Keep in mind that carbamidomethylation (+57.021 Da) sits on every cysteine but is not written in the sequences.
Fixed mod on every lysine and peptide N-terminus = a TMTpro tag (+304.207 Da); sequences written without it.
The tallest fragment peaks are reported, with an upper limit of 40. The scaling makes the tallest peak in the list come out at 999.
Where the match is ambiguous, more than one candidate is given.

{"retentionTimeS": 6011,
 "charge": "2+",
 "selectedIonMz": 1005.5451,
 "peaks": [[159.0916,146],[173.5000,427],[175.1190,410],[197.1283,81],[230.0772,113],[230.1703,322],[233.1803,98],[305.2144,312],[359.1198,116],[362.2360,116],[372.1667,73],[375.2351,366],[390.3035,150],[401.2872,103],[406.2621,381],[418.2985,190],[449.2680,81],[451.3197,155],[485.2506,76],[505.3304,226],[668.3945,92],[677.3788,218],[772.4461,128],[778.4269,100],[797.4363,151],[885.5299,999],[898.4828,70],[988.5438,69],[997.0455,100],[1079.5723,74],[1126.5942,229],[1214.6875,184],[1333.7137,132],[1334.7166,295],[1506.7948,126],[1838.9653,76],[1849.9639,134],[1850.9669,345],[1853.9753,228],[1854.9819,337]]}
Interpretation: GSLDTMLGLLQSDLSR
Confidence: 99%
Runners-up: n/a
PTMs: only the fixed ones; Formula: C79[13C]7H149N21[15N]2O29S; Mass error: -1.6 ppm; Intensity explained: 23%; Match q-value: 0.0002; Observed mass: 2009.076 Da; Order not shown by the fragments: L3-D4, M6-L7, L9-D13, L14-S15
Peak identities:
m/z 175.1190: y1
m/z 305.2144: cleaved tag
m/z 362.2360: b1
m/z 375.2351: y3
m/z 449.2680: b2
m/z 677.3788: b4
m/z 778.4269: b5
m/z 988.5438: y9
m/z 1079.5723: b8
m/z 1333.7137: y12
Probable second peptide in the scan: TVYETLDIGWQLLR (2+, m/z 1006.06): y3 401.2872, b2 505.3304, b3 668.3945, y6 772.4461, b4 797.4363, y7 885.5299, b5 898.4828, b7 1126.5942, y10 1214.6875, y12 1506.7948

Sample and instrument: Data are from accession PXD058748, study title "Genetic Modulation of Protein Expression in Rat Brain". Taxonomy: Rattus norvegicus. Conditions of this sample: material: whole brain. Enzyme: trypsin. Acquisition: HCD on Orbitrap Fusion.